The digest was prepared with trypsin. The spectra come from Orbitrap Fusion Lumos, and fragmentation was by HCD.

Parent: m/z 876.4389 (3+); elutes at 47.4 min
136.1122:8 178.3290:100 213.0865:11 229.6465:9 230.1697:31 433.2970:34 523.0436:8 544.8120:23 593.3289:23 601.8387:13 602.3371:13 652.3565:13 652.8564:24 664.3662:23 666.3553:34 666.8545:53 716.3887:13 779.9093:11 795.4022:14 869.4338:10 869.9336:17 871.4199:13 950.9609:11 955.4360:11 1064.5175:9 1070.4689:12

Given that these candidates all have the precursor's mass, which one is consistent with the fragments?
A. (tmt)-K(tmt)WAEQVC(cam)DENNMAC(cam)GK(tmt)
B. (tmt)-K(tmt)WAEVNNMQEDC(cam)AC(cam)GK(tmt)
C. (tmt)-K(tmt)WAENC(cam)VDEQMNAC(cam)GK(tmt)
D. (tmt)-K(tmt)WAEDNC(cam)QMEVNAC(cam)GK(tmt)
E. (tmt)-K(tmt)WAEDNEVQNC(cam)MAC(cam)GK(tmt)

Candidate E. How many b and y ions does each candidate match? 4 for A, 4 for B, 3 for C, 5 for D and 9 for E.

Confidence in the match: 0.99
Ions assigned: cleaved tag = 230.1697, y_2 = 433.2970, b_5++ = 544.8120, y_3 = 593.3289, b_6++ = 601.8387, b_6++ 13C = 602.3371, y_4 = 664.3662, b_7++ = 666.3553, b_7++ 13C = 666.8545, b_9++ = 779.9093, y_5 = 795.4022, y_6 = 955.4360